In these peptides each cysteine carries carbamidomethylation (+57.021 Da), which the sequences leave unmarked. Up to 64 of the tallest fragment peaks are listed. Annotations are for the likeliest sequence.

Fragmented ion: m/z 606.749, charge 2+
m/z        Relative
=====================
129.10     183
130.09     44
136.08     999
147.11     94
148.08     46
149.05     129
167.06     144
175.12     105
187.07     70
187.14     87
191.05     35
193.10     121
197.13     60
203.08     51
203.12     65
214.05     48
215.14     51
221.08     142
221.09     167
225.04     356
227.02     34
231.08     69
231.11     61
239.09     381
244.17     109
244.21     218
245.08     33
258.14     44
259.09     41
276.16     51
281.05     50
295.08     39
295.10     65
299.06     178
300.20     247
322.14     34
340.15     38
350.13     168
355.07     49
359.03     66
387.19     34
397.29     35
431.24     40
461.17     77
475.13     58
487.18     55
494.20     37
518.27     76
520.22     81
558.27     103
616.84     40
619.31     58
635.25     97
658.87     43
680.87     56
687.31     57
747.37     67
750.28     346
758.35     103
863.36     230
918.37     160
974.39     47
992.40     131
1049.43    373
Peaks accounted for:
147.11: y1+ +K
276.16: y2+ +E
520.22: y4+ +DE
635.25: y5+ +D
750.28: y6+ +D
863.36: y7+ +I
992.40: y8+ +E
1049.43: y9+ +G
221.09: b2+ +YG
350.13: b3+ +E
129.10: y1-H2O+
130.09: y1-NH3+
258.14: y2-H2O+
387.19: y3-H2O+
974.39: y8-H2O+
193.10: a2+
322.14: a3+
187.07: internal GE
245.08: internal DE
259.09: internal EE
475.13: internal DDDE
136.08: Imm-Y
Best match: YGEIDDDEEK
Estimated confidence: almost certain
Alternative assignments: none
Mods: none
Elemental formula: C50H73N11O24
Share of listed intensity explained: 47%
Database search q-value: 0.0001
Species: Entamoeba histolytica
Measured neutral mass: 1211.483 Da
Stretches of unproven order: D7-E8

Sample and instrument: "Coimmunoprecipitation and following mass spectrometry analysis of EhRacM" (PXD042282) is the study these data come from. The material is from Entamoeba histolytica HM-1:IMSS. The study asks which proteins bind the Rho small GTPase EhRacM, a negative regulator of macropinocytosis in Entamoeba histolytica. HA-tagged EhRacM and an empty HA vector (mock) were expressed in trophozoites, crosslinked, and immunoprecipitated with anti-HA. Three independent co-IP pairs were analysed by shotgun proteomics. Sample conditions: strain: HM-1:IMSS; material: trophozoites; genotype: HA-EhRacM overexpression; treatment: DSP crosslinking; medium: BIS medium; extract: anti-HA co-immunoprecipitation eluate. The digestion used trypsin. For these measurements the instrument was Orbitrap Fusion Lumos.